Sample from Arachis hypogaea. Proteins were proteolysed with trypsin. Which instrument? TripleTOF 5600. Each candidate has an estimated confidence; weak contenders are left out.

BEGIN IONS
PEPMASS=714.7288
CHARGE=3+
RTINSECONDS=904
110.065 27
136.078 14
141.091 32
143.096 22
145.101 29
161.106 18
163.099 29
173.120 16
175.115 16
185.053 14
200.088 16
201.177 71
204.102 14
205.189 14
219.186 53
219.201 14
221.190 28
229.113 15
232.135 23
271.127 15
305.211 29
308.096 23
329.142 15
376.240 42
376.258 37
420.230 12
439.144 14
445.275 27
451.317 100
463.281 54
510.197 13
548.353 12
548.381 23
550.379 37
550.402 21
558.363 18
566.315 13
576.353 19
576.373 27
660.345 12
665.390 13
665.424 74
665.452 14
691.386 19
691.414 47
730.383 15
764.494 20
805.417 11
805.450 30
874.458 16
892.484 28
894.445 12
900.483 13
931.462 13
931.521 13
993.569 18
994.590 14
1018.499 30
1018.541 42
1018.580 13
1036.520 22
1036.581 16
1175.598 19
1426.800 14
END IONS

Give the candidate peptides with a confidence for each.
  [+304.2054]-ASIDNSGSIDNVDVK[+304.2054] - high

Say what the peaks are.
451.317 y1 +K[+304.2054]; 550.379 y2 +V; 665.424 y3 +D; 764.494 y4 +V; 993.569 y6 +DN; 376.258 b1 +[+304.2054]-A; 463.281 b2 +S; 576.373 b3 +I; 691.386 b4 +D; 805.450 b5 +N; 892.484 b6 +S; 1036.520 b8 +GS; 445.275 b2-18; 558.363 b3-18; 874.458 b6-18; 931.462 b7-18; 1018.499 b8-18; 548.381 a3

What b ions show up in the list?
b1, b2, b3, b4, b5, b6 and b8.

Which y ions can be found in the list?
y1, y2, y3, y4 and y6.

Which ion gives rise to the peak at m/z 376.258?
m/z 376.258: b1, the first residue (A), charge 1+.

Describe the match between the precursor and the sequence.
Theoretical m/z 714.7215; mass error +10.3 ppm.